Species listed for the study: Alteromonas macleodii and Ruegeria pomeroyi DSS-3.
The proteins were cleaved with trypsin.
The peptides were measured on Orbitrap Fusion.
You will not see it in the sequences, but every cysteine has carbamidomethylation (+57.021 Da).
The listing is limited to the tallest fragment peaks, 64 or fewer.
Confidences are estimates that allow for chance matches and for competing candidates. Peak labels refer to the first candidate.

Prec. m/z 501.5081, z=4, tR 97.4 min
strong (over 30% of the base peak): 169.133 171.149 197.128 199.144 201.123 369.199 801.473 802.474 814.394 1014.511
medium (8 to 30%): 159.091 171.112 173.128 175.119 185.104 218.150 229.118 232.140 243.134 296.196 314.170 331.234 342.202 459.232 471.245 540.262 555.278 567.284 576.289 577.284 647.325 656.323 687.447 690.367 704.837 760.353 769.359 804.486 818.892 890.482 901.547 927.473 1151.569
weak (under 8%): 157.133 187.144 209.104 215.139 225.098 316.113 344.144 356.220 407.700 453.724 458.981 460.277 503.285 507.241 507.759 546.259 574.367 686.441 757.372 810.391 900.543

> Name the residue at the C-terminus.
Residue: arginine (R).

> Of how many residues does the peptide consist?
19 residues long.

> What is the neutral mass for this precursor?
A neutral mass of 2002.003 Da follows from (m/z − 1.00728) × 4.

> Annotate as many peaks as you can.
[(159.091, "imm W"), (171.112, "b2"), (175.119, "y1"), (185.104, "y3++"), (232.140, "y2"), (296.196, "internal PVV"), (316.113, "internal EDA"), (344.144, "internal VED"), (369.199, "y3"), (407.700, "y7++"), (458.981, "y17++++"), (459.232, "y17++++ 13C"), (507.759, "y9++"), (540.262, "internal PVVED"), (546.259, "y15+++"), (555.278, "y4"), (567.284, "y10-H2O++"), (576.289, "y10++"), (647.325, "y12++"), (656.323, "y5"), (704.837, "y13++"), (757.372, "y6"), (760.353, "y14-H2O++"), (769.359, "y14++"), (814.394, "y7"), (818.892, "y15++"), (927.473, "y8"), (1014.511, "y9"), (1151.569, "y10")]

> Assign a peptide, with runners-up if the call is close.
GIPVVEDAAHSLGTTWHGR
How sure: 99%